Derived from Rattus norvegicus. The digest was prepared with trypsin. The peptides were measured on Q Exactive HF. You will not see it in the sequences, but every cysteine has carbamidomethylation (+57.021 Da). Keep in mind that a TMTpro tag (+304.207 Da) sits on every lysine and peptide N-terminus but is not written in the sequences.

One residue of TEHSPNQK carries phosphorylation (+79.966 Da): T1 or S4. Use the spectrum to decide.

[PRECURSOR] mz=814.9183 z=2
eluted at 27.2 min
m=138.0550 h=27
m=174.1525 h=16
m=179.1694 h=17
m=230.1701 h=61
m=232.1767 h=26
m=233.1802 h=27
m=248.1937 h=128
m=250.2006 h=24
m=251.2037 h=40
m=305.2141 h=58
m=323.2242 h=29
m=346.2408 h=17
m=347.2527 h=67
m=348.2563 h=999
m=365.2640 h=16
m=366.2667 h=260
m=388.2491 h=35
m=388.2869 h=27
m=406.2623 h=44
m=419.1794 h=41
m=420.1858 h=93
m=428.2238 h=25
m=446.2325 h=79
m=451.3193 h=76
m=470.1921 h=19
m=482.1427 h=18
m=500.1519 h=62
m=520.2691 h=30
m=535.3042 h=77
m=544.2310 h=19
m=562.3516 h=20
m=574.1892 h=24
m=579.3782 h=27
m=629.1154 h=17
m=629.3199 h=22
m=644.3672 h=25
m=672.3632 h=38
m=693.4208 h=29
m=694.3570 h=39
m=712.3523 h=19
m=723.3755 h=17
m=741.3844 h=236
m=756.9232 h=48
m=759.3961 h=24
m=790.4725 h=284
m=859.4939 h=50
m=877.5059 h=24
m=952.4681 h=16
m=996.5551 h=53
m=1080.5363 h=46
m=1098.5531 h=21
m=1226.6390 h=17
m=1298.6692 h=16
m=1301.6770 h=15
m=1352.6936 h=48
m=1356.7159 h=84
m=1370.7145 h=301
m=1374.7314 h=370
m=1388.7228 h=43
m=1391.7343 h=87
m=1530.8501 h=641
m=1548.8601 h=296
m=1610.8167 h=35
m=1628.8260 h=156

S4 is the site: TEHS(ph)PNQK. The ions b1 at 406.2623, b2 at 535.3042 and b3 at 672.3632 fit S4 and not T1.

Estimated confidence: 99%
What each peak is:
451.3193  y1
579.3782  y2
693.4208  y3
790.4725  y4
406.2623  b1
535.3042  b2
672.3632  b3
420.1858  b4(2+)
562.3516  y2-NH3
859.4939  y5-H3PO4
996.5551  y6-H3PO4
741.3844  b4-H3PO4
1080.5363  b7-H3PO4
644.3672  a3
1628.8260  prec
305.2141  whole tag